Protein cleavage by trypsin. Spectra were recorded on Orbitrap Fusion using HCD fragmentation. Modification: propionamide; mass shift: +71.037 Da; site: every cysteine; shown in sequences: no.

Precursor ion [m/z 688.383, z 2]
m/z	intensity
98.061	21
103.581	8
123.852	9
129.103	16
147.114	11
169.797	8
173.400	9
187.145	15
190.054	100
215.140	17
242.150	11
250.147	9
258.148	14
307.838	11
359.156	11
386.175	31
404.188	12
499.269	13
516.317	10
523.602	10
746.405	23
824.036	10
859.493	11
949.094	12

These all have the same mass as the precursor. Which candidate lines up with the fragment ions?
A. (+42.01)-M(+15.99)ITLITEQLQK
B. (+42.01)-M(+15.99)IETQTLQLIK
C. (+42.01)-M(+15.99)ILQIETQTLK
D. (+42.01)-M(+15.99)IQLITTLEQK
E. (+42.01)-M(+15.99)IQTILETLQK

A, i.e. (+42.01)-M(+15.99)ITLITEQLQK.

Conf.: 99%
Peak identities: 129.103 (y(1)-H2O); 147.114 (y(1)); 187.145 (internal IT-CO); 190.054 (b(1)); 215.140 (internal IT); 242.150 (internal QL); 258.148 (y(2)-NH3); 359.156 (internal TEQ); 386.175 (b(3)-H2O); 404.188 (b(3)); 516.317 (y(4)); 746.405 (y(6)); 859.493 (y(7))